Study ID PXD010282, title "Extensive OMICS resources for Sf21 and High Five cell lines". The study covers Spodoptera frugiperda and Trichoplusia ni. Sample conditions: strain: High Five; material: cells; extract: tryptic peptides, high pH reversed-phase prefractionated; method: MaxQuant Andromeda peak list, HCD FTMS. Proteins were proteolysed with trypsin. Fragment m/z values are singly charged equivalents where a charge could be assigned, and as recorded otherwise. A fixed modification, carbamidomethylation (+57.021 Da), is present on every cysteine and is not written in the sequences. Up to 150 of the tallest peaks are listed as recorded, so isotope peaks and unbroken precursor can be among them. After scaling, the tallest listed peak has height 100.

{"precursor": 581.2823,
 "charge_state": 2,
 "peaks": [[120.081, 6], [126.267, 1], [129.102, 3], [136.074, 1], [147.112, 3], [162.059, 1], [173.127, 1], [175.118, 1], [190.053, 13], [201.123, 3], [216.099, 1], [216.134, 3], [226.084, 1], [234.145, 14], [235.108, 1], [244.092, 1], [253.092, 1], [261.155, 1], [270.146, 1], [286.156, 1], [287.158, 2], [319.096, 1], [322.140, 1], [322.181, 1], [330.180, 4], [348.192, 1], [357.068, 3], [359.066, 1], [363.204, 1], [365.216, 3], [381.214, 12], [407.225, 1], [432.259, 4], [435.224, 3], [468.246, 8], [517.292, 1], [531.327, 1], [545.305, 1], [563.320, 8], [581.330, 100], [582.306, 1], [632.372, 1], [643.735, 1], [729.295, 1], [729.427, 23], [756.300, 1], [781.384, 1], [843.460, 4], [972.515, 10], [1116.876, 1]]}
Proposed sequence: [+42.0106]-M[+15.9949]ENPTVSGLR - secure
Theoretical neutral mass: 1160.5496 Da
Error: +0.4 ppm
Matched intensity: 27%
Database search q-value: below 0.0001
Neutral mass: 1160.550 Da
Fragment assignments:
- 162.059: a1
- 173.127: internal TV-CO
- 175.118: y1
- 190.053: b1
- 201.123: internal TV
- 216.099: internal EN-CO
- 226.084: internal EN-H2O
- 244.092: internal EN
- 319.096: b2
- 365.216: y7^2+
- 432.259: y4
- 531.327: y5
- 632.372: y6
- 729.427: y7
- 843.460: y8
- 972.515: y9